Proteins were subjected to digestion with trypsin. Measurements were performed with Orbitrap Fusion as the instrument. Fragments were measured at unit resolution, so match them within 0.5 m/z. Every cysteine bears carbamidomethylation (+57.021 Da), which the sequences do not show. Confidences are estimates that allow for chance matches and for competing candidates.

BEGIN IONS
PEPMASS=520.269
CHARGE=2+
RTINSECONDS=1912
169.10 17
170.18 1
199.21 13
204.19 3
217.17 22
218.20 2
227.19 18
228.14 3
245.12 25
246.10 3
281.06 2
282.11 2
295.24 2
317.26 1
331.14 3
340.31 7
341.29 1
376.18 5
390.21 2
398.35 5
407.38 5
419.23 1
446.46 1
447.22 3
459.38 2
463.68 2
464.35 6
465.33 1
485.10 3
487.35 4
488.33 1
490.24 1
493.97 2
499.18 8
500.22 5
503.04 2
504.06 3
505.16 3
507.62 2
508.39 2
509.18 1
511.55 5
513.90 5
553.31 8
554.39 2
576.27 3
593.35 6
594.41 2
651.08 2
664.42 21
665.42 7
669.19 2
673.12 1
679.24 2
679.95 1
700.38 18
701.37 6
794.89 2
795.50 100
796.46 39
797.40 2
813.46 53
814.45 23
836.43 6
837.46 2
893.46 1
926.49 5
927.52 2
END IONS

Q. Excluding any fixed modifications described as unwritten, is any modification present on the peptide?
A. No modifications to list.

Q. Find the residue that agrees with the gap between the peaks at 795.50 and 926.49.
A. The peaks are 130.99 apart, matching methionine (M) with residue mass 131.04.

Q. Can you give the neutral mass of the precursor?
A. Evaluating 2 × (m/z − 1.00728) gives 1038.523 Da.

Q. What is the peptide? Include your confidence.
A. LMMAEFLGK (very high, 99%)

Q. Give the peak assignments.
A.
204.19 → y2
217.17 → a2
227.19 → b2-H2O
245.12 → b2
376.18 → b3
398.35 → y7²⁺
447.22 → b4
464.35 → y4
465.33 → y4 13C
576.27 → b5
593.35 → y5
594.41 → y5 13C
664.42 → y6
665.42 → y6 13C
795.50 → y7
796.46 → y7 13C
836.43 → b7
837.46 → b7 13C
926.49 → y8
927.52 → y8 13C

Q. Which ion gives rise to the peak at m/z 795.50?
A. The ion y7 accounts for m/z 795.50: the last 7 residues (MAEFLGK), charge 1+.

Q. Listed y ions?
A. y2, y4, y5, y6, y7 and y8.